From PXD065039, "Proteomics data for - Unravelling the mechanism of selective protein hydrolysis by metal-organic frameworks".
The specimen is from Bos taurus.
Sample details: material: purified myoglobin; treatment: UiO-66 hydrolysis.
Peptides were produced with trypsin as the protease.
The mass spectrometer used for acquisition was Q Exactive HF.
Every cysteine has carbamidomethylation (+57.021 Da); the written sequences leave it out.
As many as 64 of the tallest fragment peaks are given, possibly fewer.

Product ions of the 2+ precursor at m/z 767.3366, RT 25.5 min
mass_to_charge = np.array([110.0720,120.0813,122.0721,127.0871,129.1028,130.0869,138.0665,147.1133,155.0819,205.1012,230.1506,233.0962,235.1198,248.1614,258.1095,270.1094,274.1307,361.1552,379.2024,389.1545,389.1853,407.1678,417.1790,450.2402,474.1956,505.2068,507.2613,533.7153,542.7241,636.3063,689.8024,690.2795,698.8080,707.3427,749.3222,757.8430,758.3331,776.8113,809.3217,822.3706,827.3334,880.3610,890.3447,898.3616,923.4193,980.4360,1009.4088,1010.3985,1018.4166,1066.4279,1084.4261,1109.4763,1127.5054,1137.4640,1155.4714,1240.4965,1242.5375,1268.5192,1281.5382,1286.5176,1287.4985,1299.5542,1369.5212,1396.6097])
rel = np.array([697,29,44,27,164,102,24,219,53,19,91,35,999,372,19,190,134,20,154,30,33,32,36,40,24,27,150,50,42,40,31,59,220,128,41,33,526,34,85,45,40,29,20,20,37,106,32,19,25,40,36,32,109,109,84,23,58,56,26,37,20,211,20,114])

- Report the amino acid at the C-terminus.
  K, lysine.

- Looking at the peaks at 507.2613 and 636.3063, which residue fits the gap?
  The residue matching the gap of 129.0450 is glutamine (Q) with deamidation, residue mass 129.0426.

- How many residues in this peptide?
  It contains 15 residues.

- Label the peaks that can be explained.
  y1 +K 147.1133; y5 507.2613; y6 +Q(deam) 636.3063; y7 +A 707.3427; y8 +D 822.3706; y13 1299.5542; y14 +P 1396.6097; y14 2+ 698.8080; b2 +HP 235.1198; b8 827.3334; y1-H2O 129.1028; y1-NH3 130.0869; y13-H2O 1281.5382; y14-H2O 2+ 689.8024; b8-H2O 809.3217; b9-H2O 880.3610; b10-H2O 1009.4088; b10-NH3 1010.3985; b10-H2O 2+ 505.2068; prec-H2O 2+ 758.3331; internal ADA 258.1095; internal AAMS 361.1552; immonium H 110.0720; immonium F 120.0813

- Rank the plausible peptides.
  HPSDFGADAQ(deam)AAMSK, almost certain, 99%

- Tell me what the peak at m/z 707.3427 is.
  m/z 707.3427 = y7; the last 7 residues (AQAAMSK), charge 1+.

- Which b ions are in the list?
  b2 and b8.